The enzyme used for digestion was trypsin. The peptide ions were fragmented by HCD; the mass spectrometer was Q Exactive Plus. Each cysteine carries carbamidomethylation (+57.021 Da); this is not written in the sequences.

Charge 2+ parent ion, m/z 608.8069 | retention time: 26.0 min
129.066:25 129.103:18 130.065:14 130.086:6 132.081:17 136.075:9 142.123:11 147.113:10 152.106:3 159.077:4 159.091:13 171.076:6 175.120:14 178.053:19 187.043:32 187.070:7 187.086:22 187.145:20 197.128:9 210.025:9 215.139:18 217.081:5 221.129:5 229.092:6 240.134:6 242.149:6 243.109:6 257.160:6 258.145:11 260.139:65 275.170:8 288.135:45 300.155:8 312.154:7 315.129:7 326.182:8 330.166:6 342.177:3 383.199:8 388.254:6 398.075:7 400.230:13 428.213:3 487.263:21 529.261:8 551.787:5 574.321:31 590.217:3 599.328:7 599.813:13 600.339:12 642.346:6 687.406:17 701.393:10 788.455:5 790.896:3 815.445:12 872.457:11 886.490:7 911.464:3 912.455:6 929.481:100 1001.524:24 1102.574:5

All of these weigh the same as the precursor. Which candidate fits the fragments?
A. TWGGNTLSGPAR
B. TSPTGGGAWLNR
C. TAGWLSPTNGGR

Option: A; peptide: TWGGNTLSGPAR. Matched b and y ions per candidate: 9 for A, 1 for B and 1 for C.

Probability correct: 0.99
Annotation:
929.481 → y10
260.139 → a2
288.135 → b2
487.263 → y5
175.120 → y1
159.091 → imm. W
400.230 → y4
600.339 → y6
815.445 → y8
258.145 → int LSG
872.457 → y9
701.393 → y7
383.199 → y4-NH3
326.182 → y3-NH3
229.092 → int GGN
912.455 → y10-NH3
240.134 → int LSG-H2O
428.213 → y9-NH3++
911.464 → y10-H2O
Apparently also in the isolation window: LTDAQIGEIQK/2 at m/z 608.33, with y1 147.113, b2 215.139, y2 275.170, b3 330.166, y3 388.254, b5 529.261, y5 574.321, b6 642.346, y6 687.406, y9 1001.524, y10 1102.574